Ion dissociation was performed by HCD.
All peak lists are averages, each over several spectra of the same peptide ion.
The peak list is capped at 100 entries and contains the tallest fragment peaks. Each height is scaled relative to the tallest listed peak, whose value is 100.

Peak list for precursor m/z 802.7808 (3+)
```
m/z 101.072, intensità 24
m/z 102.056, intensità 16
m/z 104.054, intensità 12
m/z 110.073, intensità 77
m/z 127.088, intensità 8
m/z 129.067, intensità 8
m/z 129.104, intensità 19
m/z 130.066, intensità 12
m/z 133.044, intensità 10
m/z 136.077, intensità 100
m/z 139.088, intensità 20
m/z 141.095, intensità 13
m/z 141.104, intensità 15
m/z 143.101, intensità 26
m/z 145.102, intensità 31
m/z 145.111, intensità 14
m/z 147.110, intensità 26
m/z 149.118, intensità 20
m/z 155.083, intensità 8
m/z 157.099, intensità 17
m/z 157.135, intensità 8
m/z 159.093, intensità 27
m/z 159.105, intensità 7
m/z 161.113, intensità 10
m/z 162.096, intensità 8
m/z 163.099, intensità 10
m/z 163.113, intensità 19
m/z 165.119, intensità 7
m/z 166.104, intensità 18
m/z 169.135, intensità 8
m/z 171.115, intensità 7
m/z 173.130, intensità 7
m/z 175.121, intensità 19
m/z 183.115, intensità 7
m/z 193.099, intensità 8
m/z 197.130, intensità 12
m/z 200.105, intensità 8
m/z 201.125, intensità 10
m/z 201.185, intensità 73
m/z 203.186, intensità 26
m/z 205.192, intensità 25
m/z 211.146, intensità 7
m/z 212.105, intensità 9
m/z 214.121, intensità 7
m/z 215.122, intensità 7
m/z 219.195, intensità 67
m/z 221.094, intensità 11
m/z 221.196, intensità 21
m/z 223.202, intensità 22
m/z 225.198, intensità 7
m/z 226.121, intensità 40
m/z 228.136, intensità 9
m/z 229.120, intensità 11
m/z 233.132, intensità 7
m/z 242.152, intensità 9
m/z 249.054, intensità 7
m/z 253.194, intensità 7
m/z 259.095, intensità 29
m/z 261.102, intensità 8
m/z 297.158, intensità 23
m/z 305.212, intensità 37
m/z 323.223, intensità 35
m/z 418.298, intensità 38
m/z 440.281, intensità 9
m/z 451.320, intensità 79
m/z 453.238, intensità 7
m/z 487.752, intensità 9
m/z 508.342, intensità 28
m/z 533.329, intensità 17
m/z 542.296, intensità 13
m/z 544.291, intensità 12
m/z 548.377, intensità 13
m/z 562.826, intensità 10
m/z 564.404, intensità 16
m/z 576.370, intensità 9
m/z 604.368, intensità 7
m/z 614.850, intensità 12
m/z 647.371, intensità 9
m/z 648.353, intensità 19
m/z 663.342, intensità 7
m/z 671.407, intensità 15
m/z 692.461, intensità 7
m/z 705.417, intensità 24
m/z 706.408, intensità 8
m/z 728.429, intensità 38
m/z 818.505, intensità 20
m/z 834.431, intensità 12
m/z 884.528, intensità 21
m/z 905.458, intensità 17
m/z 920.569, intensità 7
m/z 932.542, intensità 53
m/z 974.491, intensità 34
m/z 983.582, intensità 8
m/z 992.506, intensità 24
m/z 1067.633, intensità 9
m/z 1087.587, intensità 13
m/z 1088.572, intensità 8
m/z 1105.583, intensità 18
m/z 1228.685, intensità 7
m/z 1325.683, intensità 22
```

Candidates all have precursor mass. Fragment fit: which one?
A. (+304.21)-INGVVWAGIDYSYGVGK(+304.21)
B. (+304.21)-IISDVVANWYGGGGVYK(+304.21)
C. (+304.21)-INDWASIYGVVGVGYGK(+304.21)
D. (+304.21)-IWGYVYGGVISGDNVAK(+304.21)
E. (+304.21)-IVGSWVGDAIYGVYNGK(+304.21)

(+304.21)-INDWASIYGVVGVGYGK(+304.21), choice C. Matching b and y ions: 3 for A, 3 for B, 8 for C, 3 for D and 4 for E.

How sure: high
Peak assignments: 136.077 imm. Y, 159.093 imm. W, 214.121 int GVG, 305.212 intact tag, 418.298 b1, 451.320 y1, 508.342 y2, 647.371 b3, 671.407 y3, 728.429 y4, 884.528 y6, 974.491 b6-NH3, 983.582 y7, 1087.587 b7-NH3, 1088.572 b7-NH3 isotope